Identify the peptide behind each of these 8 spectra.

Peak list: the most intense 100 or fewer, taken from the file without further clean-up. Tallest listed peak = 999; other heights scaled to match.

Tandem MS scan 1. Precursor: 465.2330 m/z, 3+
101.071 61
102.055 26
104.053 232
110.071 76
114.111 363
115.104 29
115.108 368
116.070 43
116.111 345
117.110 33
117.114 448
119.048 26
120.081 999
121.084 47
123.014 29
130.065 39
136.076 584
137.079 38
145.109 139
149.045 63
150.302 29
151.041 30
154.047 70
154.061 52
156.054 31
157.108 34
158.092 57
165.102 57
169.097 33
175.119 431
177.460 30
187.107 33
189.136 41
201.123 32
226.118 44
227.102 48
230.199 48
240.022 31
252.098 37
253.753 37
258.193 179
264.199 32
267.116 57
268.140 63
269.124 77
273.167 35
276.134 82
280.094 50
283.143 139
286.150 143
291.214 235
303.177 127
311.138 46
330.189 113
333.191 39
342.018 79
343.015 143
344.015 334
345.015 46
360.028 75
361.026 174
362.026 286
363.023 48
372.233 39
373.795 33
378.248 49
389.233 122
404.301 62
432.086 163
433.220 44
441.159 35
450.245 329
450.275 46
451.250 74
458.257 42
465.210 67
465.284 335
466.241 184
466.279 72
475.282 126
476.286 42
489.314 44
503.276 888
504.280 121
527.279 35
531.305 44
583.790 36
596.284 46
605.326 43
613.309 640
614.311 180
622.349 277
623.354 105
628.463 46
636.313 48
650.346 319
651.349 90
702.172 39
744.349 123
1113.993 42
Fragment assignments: 175.119 [y1]; 303.177 [y2]; 450.245 [y3]; 613.309 [y4]; 744.349 [y5]; 258.193 [b1]; 389.233 [b2]; 503.276 [b3]; 650.346 [b4]; 157.108 [y1-H2O]; 158.092 [y1-NH3]; 286.150 [y2-NH3]; 433.220 [y3-NH3]; 596.284 [y4-NH3]; 230.199 [a1]; 475.282 [a3]; 622.349 [a4]; 276.134 [internal FQ]; 283.143 [internal YF-CO]; 311.138 [internal YF]; 101.071 [Q immonium]; 104.053 [M immonium]; 120.081 [F immonium]; 136.076 [Y immonium]; 145.109 [cleaved tag]; 114.111 [tag reporter]; 115.104 [tag reporter]; 115.108 [tag reporter]; 116.111 [tag reporter]; 117.110 [tag reporter]; 117.114 [tag reporter]; 121.084 [F immonium isotope]; 137.079 [Y immonium isotope]; 451.250 [y3 isotope]; 476.286 [a3 isotope]; 504.280 [b3 isotope]; 614.311 [y4 isotope]; 623.354 [a4 isotope]; 651.349 [b4 isotope]
Candidate: [+144.1021]-LMNFMYFQR
Confidence: near certain
Theoretical neutral mass: 1392.6804 Da; Species: Mus musculus; Residues whose order the peaks leave open: none

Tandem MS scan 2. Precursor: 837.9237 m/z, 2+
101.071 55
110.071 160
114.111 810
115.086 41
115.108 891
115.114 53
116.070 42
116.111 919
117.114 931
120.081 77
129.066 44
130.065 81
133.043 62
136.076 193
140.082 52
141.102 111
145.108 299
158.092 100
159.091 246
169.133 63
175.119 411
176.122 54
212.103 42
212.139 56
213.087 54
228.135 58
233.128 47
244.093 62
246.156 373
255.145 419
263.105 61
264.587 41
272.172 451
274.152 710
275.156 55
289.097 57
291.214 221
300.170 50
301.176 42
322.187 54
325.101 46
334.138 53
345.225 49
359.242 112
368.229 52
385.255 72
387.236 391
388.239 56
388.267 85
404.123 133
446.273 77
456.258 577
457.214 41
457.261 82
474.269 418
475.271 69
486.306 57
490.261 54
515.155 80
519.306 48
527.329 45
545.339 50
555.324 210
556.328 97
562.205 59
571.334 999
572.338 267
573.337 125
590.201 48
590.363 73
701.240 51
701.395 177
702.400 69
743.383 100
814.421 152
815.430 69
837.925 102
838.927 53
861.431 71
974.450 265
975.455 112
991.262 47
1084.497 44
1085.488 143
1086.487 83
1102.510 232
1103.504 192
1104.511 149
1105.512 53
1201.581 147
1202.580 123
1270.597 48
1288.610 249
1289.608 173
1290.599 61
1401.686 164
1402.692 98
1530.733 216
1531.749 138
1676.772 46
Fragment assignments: 175.119 [y1]; 272.172 [y2]; 385.255 [y3]; 571.334 [y4]; 743.383 [y6]; 814.421 [y7]; 974.450 [y8]; 1102.510 [y9]; 1201.581 [y10]; 1288.610 [y11]; 1401.686 [y12]; 274.152 [b1]; 387.236 [b2]; 474.269 [b3]; 701.395 [b5]; 861.431 [b6]; 158.092 [y1-NH3]; 255.145 [y2-NH3]; 368.229 [y3-NH3]; 1084.497 [y9-H2O]; 1085.488 [y9-NH3]; 1270.597 [y11-H2O]; 456.258 [b3-H2O]; 555.324 [b4-H2O]; 246.156 [a1]; 359.242 [a2]; 446.273 [a3]; 837.925 [precursor++]; 129.066 [internal AG]; 228.135 [internal VQ]; 244.093 [internal AGD]; 289.097 [internal QC[+57.0215]]; 300.170 [internal WL]; 404.123 [internal C[+57.0215]AGD]; 101.071 [Q immonium]; 133.043 [C(cam) immonium]; 159.091 [W immonium]; 145.108 [cleaved tag]; 114.111 [tag reporter]; 115.108 [tag reporter]; 115.114 [tag reporter]; 116.111 [tag reporter]; 117.114 [tag reporter]; 176.122 [y1 isotope]; 275.156 [b1 isotope]; 388.239 [b2 isotope]; 457.261 [b3-H2O isotope]; 475.271 [b3 isotope]; 556.328 [b4-H2O isotope]; 572.338 [y4 isotope]; 573.337 [y4 2nd isotope]; 702.400 [b5 isotope]; 815.430 [y7 isotope]; 975.455 [y8 isotope]; 1086.487 [y9-NH3 isotope]; 1103.504 [y9 isotope]; 1104.511 [y9 2nd isotope]; 1105.512 [y9 3rd isotope]; 1202.580 [y10 isotope]; 1289.608 [y11 isotope]; 1402.692 [y12 isotope]
Candidate: [+144.1021]-ELSVQC[+57.0215]AGDWLPR
Confidence: near certain
Theoretical neutral mass: 1673.8317 Da; Species: Mus musculus; Residues whose order the peaks leave open: G8-D9

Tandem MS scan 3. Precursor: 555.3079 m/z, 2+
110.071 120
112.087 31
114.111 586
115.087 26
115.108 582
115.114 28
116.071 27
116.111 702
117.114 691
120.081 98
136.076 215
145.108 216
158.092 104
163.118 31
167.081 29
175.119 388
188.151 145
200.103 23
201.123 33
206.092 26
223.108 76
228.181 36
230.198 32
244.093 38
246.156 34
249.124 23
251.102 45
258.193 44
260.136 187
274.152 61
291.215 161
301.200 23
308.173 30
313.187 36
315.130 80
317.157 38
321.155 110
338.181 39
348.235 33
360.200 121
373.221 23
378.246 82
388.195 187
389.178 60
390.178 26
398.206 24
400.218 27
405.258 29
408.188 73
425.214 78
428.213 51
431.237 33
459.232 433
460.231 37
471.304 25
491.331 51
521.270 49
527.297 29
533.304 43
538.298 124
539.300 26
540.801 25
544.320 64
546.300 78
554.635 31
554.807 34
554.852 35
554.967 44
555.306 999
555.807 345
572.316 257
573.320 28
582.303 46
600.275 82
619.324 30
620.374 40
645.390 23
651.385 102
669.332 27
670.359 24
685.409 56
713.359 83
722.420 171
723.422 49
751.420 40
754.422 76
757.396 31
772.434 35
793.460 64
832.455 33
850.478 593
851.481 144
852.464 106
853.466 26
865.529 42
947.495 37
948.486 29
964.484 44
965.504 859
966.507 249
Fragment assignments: 175.119 [y1]; 338.181 [y2]; 425.214 [y3]; 538.298 [y4]; 651.385 [y5]; 722.420 [y6]; 793.460 [y7]; 850.478 [y8]; 260.136 [b1]; 317.157 [b2]; 388.195 [b3]; 459.232 [b4]; 572.316 [b5]; 772.434 [b7]; 158.092 [y1-NH3]; 321.155 [y2-NH3]; 408.188 [y3-NH3]; 521.270 [y4-NH3]; 754.422 [b7-H2O]; 360.200 [a3]; 431.237 [a4]; 544.320 [a5]; 546.300 [precursor-H2O++]; 555.306 [precursor++]; 200.103 [internal GAA]; 201.123 [internal LS]; 223.108 [internal SY-CO]; 251.102 [internal SY]; 313.187 [internal GAAI]; 112.087 [R-NH3 immonium]; 136.076 [Y immonium]; 145.108 [cleaved tag]; 114.111 [tag reporter]; 115.108 [tag reporter]; 115.114 [tag reporter]; 116.111 [tag reporter]; 117.114 [tag reporter]; 460.231 [b4 isotope]; 539.300 [y4 isotope]; 555.807 [precursor++ isotope]; 573.320 [b5 isotope]; 723.422 [y6 isotope]; 851.481 [y8 isotope]
Candidate: [+144.1021]-DGAAILSYR
Confidence: near certain
Theoretical neutral mass: 1108.5999 Da; Species: Mus musculus; Residues whose order the peaks leave open: none

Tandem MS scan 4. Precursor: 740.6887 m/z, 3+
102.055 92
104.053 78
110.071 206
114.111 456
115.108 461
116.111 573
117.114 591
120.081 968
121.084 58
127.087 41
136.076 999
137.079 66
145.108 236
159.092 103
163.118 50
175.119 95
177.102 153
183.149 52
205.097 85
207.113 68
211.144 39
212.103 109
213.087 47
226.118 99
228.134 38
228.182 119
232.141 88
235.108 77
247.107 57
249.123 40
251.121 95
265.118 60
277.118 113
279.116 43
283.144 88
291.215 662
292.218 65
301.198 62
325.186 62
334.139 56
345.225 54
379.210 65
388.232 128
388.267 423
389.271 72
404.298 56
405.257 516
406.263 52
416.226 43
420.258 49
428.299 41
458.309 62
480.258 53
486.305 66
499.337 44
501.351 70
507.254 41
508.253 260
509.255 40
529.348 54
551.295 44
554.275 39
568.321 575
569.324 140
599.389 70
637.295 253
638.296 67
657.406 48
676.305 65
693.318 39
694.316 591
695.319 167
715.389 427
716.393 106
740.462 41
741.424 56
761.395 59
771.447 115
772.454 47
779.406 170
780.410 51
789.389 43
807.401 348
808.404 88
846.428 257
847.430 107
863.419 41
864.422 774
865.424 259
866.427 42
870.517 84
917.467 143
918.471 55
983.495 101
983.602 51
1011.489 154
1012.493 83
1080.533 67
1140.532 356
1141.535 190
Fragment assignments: 291.215 [y1]; 405.257 [y2]; 568.321 [y3]; 715.389 [y4]; 846.428 [y5]; 917.467 [y6]; 1080.533 [y7]; 232.141 [b1]; 379.210 [b2]; 508.253 [b3]; 637.295 [b4]; 694.316 [b5]; 807.401 [b6]; 864.422 [b7]; 1011.489 [b8]; 1140.532 [b9]; 388.232 [y2-NH3]; 551.295 [y3-NH3]; 676.305 [b5-H2O]; 789.389 [b6-H2O]; 480.258 [a3]; 779.406 [a6]; 983.495 [a8]; 177.102 [internal GF-CO]; 205.097 [internal GF]; 207.113 [internal YA-CO]; 228.134 [internal GLG]; 235.108 [internal YA]; 249.123 [internal FE-CO]; 251.121 [internal MF-CO]; 277.118 [internal FE]; 279.116 [internal MF]; 334.139 [internal GFE]; 102.055 [E immonium]; 104.053 [M immonium]; 120.081 [F immonium]; 136.076 [Y immonium]; 145.108 [cleaved tag]; 114.111 [tag reporter]; 115.108 [tag reporter]; 116.111 [tag reporter]; 117.114 [tag reporter]; 121.084 [F immonium isotope]; 137.079 [Y immonium isotope]; 292.218 [y1 isotope]; 406.263 [y2 isotope]; 509.255 [b3 isotope]; 569.324 [y3 isotope]; 638.296 [b4 isotope]; 695.319 [b5 isotope]; 716.393 [y4 isotope]; 780.410 [a6 isotope]; 808.404 [b6 isotope]; 847.430 [y5 isotope]; 865.424 [b7 isotope]; 866.427 [b7 2nd isotope]; 918.471 [y6 isotope]; 1012.493 [b8 isotope]; 1141.535 [b9 isotope]
Candidate: [+144.1021]-SFEEGLGFEYAMFYNK[+144.1021]
Confidence: near certain
Theoretical neutral mass: 2219.0489 Da; Species: Mus musculus; Residues whose order the peaks leave open: none

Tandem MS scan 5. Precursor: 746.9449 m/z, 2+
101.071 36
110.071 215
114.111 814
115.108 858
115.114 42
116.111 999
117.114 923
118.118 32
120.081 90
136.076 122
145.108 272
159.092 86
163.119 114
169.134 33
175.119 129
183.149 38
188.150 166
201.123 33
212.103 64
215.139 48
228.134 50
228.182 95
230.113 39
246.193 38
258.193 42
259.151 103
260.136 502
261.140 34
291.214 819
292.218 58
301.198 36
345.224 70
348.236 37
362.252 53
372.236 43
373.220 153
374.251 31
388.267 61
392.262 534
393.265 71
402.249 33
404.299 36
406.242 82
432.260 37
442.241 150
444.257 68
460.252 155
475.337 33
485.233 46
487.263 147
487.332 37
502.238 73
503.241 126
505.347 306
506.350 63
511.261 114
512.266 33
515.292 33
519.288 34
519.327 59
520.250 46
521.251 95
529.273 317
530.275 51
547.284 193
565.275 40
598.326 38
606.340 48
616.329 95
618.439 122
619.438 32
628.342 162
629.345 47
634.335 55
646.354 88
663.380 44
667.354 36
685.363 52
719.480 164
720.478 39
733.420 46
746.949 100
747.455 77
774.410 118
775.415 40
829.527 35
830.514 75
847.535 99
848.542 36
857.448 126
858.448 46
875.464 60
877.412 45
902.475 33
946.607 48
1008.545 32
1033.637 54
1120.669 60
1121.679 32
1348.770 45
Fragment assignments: 291.214 [y1]; 392.262 [y2]; 505.347 [y3]; 719.480 [y5]; 847.535 [y6]; 946.607 [y7]; 1033.637 [y8]; 1120.669 [y9]; 260.136 [b1]; 373.220 [b2]; 460.252 [b3]; 547.284 [b4]; 646.354 [b5]; 774.410 [b6]; 875.464 [b7]; 374.251 [y2-H2O]; 487.332 [y3-H2O]; 829.527 [y6-H2O]; 830.514 [y6-NH3]; 442.241 [b3-H2O]; 529.273 [b4-H2O]; 628.342 [b5-H2O]; 857.448 [b7-H2O]; 345.224 [a2]; 432.260 [a3]; 519.288 [a4]; 746.949 [precursor++]; 201.123 [internal LS]; 212.103 [internal QT-H2O]; 215.139 [internal TL]; 228.134 [internal VQ]; 230.113 [internal QT]; 101.071 [Q immonium]; 145.108 [cleaved tag]; 114.111 [tag reporter]; 115.108 [tag reporter]; 115.114 [tag reporter]; 116.111 [tag reporter]; 117.114 [tag reporter]; 118.118 [tag reporter isotope]; 261.140 [b1 isotope]; 292.218 [y1 isotope]; 393.265 [y2 isotope]; 506.350 [y3 isotope]; 530.275 [b4-H2O isotope]; 629.345 [b5-H2O isotope]; 720.478 [y5 isotope]; 747.455 [precursor++ isotope]; 775.415 [b6 isotope]; 848.542 [y6 isotope]; 858.448 [b7-H2O isotope]; 1121.679 [y9 isotope]
Candidate: [+144.1021]-DLSSVQTLLTK[+144.1021]
Confidence: near certain
Theoretical neutral mass: 1491.8752 Da; Species: Mus musculus; Residues whose order the peaks leave open: none

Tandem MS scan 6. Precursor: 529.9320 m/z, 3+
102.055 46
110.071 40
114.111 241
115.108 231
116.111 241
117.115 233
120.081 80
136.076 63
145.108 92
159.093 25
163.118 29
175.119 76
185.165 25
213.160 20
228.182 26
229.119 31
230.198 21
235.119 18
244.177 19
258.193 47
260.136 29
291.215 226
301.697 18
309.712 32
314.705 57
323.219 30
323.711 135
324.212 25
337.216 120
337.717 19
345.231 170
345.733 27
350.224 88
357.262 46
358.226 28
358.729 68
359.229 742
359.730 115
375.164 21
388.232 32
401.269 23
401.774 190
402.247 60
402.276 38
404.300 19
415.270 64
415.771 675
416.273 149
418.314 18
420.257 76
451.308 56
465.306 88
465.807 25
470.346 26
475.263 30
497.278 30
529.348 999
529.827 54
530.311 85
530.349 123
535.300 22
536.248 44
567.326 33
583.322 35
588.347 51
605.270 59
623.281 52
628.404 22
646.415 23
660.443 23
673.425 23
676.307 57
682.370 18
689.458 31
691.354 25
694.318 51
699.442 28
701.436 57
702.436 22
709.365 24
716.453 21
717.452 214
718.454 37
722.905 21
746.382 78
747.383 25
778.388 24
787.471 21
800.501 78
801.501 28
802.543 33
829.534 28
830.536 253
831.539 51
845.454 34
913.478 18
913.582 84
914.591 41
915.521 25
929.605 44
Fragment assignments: 291.215 [y1]; 420.257 [y2]; 567.326 [y3]; 260.136 [b1]; 536.248 [b3]; 623.281 [b4]; 694.318 [b5]; 402.247 [y2-H2O]; 778.388 [y5-NH3]; 605.270 [b4-H2O]; 676.307 [b5-H2O]; 102.055 [E immonium]; 120.081 [F immonium]; 145.108 [cleaved tag]; 114.111 [tag reporter]; 115.108 [tag reporter]; 116.111 [tag reporter]; 117.115 [tag reporter]
Candidate: [+144.1021]-DFESAVNNFEK[+144.1021]
Confidence: very likely
Theoretical neutral mass: 1586.7820 Da; Species: Mus musculus; Residues whose order the peaks leave open: F2-E3, V6-N8

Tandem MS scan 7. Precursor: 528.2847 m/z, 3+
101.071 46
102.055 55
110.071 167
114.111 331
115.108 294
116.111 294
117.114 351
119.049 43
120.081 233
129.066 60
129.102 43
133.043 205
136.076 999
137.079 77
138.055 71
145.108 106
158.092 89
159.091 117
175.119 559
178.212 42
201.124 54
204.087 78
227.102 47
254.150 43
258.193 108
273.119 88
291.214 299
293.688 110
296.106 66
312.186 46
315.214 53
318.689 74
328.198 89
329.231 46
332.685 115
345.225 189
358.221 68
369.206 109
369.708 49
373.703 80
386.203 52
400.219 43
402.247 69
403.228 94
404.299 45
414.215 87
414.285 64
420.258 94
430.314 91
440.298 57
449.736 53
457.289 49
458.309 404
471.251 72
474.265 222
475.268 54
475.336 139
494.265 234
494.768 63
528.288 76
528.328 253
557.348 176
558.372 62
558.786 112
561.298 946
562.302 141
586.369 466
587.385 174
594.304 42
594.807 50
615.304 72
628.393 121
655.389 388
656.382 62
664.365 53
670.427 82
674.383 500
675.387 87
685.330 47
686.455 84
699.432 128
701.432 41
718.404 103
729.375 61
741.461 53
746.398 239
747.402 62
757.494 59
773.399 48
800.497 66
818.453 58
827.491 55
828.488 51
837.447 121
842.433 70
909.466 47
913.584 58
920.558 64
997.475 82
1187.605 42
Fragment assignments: 175.119 [y1]; 403.228 [y3]; 474.265 [y4]; 561.298 [y5]; 674.383 [y6]; 837.447 [y7]; 997.475 [y8]; 258.193 [b1]; 345.225 [b2]; 458.309 [b3]; 586.369 [b4]; 746.398 [b5]; 909.466 [b6]; 158.092 [y1-NH3]; 273.119 [y2-NH3]; 386.203 [y3-NH3]; 440.298 [b3-H2O]; 729.375 [b5-NH3]; 430.314 [a3]; 558.372 [a4]; 718.404 [a5]; 201.124 [internal SI]; 101.071 [Q immonium]; 133.043 [C(cam) immonium]; 136.076 [Y immonium]; 145.108 [cleaved tag]; 114.111 [tag reporter]; 115.108 [tag reporter]; 116.111 [tag reporter]; 117.114 [tag reporter]; 137.079 [Y immonium isotope]; 475.268 [y4 isotope]; 562.302 [y5 isotope]; 675.387 [y6 isotope]; 747.402 [b5 isotope]
Candidate: [+144.1021]-LSIQC[+57.0215]YLSALDR
Confidence: near certain
Theoretical neutral mass: 1581.8307 Da; Species: Mus musculus; Residues whose order the peaks leave open: L10-D11

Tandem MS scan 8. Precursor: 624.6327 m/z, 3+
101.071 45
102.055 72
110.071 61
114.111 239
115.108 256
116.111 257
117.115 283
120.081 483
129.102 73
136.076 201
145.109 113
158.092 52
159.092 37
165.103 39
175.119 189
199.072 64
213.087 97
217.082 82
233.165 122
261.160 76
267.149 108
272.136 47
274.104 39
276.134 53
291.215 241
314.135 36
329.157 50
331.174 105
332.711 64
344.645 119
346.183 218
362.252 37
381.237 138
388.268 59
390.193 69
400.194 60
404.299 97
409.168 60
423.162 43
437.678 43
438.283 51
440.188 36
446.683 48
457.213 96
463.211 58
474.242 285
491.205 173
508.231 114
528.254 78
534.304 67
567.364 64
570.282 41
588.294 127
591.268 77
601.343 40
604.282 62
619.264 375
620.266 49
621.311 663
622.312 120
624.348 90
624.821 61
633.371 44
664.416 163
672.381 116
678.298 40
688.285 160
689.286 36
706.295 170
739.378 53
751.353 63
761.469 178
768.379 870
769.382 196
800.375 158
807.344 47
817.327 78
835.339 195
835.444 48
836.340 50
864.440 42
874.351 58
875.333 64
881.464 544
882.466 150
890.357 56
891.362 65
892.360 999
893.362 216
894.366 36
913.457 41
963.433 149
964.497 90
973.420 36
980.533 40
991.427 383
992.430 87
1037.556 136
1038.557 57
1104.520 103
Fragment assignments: 175.119 [y1]; 346.183 [y3]; 474.242 [y4]; 621.311 [y5]; 768.379 [y6]; 881.464 [y7]; 980.533 [y8]; 1037.556 [y9]; 331.174 [b2]; 491.205 [b3]; 619.264 [b4]; 706.295 [b5]; 835.339 [b6]; 892.360 [b7]; 991.427 [b8]; 1104.520 [b9]; 158.092 [y1-NH3]; 272.136 [y2-NH3]; 329.157 [y3-NH3]; 457.213 [y4-NH3]; 604.282 [y5-NH3]; 751.353 [y6-NH3]; 864.440 [y7-NH3]; 688.285 [b5-H2O]; 817.327 [b6-H2O]; 874.351 [b7-H2O]; 875.333 [b7-NH3]; 973.420 [b8-H2O]; 463.211 [a3]; 591.268 [a4]; 678.298 [a5]; 807.344 [a6]; 963.433 [a8]; 199.072 [internal SE-H2O]; 217.082 [internal SE]; 233.165 [internal LF-CO]; 261.160 [internal LF]; 274.104 [internal SEG]; 276.134 [internal FQ]; 101.071 [Q immonium]; 102.055 [E immonium]; 120.081 [F immonium]; 145.109 [cleaved tag]; 114.111 [tag reporter]; 115.108 [tag reporter]; 116.111 [tag reporter]; 117.115 [tag reporter]; 620.266 [b4 isotope]; 622.312 [y5 isotope]; 689.286 [b5-H2O isotope]; 769.382 [y6 isotope]; 836.340 [b6 isotope]; 882.466 [y7 isotope]; 893.362 [b7 isotope]; 894.366 [b7 2nd isotope]; 992.430 [b8 isotope]; 1038.557 [y9 isotope]
Candidate: [+144.1021]-GEC[+57.0215]QSEGVLFFQGNR
Confidence: near certain
Theoretical neutral mass: 1870.8754 Da; Residues whose order the peaks leave open: G1-E2, G13-N14

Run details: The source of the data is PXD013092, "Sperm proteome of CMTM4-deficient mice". Origin (species): Mus musculus. The sample: material: sperm; itraq mix: Cmtm4 knockout and wild type. Proteins were proteolysed with trypsin. The data come from Q Exactive.